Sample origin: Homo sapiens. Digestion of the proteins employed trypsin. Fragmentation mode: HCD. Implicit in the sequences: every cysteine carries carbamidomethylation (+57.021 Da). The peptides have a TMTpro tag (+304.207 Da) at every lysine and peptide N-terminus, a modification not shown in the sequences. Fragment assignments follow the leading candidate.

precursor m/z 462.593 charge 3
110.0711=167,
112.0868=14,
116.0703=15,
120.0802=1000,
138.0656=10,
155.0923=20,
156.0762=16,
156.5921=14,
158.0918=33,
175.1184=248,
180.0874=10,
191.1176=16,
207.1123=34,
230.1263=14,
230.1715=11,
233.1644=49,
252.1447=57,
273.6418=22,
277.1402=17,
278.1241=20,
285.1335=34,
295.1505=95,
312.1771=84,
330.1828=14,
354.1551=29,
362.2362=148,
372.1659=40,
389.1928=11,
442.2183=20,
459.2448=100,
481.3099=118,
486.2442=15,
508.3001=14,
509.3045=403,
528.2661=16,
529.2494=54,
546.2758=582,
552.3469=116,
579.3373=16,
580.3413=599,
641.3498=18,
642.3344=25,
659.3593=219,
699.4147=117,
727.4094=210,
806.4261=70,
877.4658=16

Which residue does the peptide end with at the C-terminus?
Residue: arginine (R).

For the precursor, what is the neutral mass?
Using (m/z − 1.00728) × 3, the mass is 1384.757 Da.

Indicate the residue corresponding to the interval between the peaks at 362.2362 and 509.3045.
The gap comes to 147.0683. The residue that fits is phenylalanine (F), residue mass 147.0684.

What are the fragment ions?
y1 at 175.1184, y2 at 312.1771, y2^2+ at 156.5921, y3 at 459.2448, y3^2+ at 230.1263, y4 at 546.2758, y4^2+ at 273.6418, y5 at 659.3593, y5^2+ at 330.1828, y6 at 806.4261, y7 at 877.4658, b1 at 362.2362, b2 at 509.3045, b3 at 580.3413, b4 at 727.4094, y1-17 at 158.0918, y2-17 at 295.1505, y3-17 at 442.2183, y4-18 at 528.2661, y4-17 at 529.2494, y5-18 at 641.3498, y5-17 at 642.3344, a2 at 481.3099, a3 at 552.3469, a4 at 699.4147, int(FH) at 285.1335, int(SFH-18) at 354.1551, int(SFH) at 372.1659, immonium H at 110.0711, immonium R-17 at 112.0868, immonium F at 120.0802

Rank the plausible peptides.
GFAFISFHR, near certain, 99%

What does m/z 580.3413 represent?
The ion observed at m/z 580.3413 is b3. It represents the first 3 residues (GFA), charge 1+.

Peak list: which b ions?
b1, b2, b3 and b4.

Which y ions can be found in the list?
y1, y2, y3, y4, y5, y6 and y7.

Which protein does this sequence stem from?
Eukaryotic translation initiation factor 3 subunit G (EIF3G, O75821), residues 281 to 289.